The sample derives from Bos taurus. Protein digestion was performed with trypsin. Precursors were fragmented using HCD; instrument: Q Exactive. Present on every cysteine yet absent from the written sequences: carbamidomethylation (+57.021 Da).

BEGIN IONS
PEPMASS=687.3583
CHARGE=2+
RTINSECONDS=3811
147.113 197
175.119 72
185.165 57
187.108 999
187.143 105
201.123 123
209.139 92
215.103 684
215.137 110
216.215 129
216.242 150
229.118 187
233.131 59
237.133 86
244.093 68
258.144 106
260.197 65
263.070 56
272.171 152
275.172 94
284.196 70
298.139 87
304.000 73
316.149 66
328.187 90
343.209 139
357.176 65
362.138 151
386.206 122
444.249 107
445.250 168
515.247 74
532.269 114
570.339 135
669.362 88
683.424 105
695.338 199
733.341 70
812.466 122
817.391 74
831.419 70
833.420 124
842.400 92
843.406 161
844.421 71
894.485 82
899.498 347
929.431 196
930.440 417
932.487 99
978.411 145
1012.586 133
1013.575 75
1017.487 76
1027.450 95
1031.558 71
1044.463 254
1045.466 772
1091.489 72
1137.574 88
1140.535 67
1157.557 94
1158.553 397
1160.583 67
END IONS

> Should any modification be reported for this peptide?
Yes, report oxidation on M3.

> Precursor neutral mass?
It is 1372.702 Da, since (m/z − 1.00728) × 2 gives that value.

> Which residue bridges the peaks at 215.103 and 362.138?
The gap equals 147.035 and corresponds to methionine (M) with oxidation, which has a residue mass of 147.035.

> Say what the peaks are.
m/z 175.119: y1
m/z 272.171: y2
m/z 343.209: y3
m/z 570.339: y5
m/z 683.424: y6
m/z 812.466: y7
m/z 899.498: y8
m/z 1012.586: y9
m/z 215.103: b2
m/z 362.138: b3
m/z 298.139: b3-64
m/z 187.108: a2
m/z 357.176: EIN internal

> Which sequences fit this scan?
VDM[+15.9949]LSEINIAPR
Certainty: 99%
Another precursor seems to contribute: DVIDSFYQEQK (2+), giving y1 147.113, y2 275.172, b3 328.187, y5 695.338, y6 842.400, y8 1044.463, y9 1157.557